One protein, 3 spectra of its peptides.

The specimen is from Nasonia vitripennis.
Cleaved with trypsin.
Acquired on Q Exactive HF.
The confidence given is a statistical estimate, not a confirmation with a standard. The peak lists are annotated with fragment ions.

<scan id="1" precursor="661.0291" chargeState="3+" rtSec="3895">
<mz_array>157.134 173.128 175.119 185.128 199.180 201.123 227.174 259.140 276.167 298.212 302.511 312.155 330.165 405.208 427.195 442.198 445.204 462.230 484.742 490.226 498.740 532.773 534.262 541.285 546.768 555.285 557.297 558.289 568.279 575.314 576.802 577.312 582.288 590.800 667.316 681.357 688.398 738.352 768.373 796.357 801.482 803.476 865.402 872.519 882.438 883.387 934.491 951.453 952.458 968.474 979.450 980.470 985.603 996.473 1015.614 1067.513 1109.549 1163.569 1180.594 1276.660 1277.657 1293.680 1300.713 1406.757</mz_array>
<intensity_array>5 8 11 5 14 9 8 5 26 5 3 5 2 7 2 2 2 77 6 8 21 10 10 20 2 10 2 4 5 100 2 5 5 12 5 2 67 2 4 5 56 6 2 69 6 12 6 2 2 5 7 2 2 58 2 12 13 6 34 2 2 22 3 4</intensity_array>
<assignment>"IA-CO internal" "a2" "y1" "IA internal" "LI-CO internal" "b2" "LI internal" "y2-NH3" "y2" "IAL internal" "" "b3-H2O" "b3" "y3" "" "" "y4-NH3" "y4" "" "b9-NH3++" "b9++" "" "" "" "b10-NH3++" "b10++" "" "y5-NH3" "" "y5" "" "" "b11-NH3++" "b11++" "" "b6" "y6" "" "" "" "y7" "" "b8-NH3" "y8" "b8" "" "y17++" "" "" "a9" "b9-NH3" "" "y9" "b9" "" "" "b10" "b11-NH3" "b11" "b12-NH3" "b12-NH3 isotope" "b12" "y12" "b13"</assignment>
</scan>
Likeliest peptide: ISEITHSNNIALIIGETR (99%)

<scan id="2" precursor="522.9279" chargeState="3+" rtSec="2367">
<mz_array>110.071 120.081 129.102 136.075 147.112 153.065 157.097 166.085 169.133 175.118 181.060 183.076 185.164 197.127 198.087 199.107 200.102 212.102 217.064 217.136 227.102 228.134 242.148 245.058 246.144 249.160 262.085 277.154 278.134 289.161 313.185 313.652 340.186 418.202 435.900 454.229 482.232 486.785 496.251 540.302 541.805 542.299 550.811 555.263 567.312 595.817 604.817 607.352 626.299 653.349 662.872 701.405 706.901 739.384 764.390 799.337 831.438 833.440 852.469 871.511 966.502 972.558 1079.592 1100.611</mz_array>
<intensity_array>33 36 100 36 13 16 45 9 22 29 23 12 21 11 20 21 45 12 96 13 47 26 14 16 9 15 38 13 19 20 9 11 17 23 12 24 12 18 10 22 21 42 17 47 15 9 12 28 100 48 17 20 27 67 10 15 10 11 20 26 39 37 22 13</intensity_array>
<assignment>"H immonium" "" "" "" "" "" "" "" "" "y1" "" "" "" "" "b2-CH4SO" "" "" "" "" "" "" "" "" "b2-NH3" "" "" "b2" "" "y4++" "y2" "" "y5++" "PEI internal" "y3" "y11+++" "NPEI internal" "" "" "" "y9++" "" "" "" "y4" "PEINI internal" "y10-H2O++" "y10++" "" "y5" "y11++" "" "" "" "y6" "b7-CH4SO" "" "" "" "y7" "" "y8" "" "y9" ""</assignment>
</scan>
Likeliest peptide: M(+15.99)NPEINIIAHENR (99%)
Likely also present: GVAQIQTGLNNAVKR/3 at m/z 523.63, with b2 157.097, b3 228.134, y6 701.405, y8 871.511, y9 972.558, y10 1100.611

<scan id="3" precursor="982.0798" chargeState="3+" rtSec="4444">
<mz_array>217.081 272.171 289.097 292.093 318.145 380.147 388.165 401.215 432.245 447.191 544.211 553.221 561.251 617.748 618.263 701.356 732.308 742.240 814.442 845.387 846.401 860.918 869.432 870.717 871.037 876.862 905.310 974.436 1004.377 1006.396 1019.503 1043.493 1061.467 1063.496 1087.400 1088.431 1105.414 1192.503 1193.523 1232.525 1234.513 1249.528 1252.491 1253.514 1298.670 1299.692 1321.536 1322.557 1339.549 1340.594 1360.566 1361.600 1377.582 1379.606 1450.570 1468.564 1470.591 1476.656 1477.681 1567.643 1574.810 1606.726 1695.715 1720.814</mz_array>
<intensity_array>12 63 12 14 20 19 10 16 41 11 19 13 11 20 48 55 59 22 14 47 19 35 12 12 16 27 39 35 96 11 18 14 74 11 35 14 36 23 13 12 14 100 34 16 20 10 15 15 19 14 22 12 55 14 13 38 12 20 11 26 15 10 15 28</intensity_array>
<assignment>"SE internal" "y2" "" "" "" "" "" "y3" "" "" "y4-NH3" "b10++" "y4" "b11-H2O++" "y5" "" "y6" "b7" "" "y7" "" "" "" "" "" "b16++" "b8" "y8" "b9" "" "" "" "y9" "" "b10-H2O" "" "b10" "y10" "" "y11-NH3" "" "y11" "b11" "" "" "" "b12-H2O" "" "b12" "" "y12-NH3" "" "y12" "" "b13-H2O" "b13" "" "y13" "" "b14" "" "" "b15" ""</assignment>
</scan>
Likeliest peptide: HGMEDGDYVTFSEVQGMSELNGC(+57.02)EPR (99%)

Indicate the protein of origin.
E1 ubiquitin-activating enzyme (A0A7M7T829).

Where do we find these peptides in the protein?
ISEITHSNNIALIIGETR (175-192), HGMEDGDYVTFSEVQGMSELNGCEPR (240-265), MNPEINIIAHENR (535-547).

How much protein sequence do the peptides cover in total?
Of 1050 residues, they cover 57 (5%).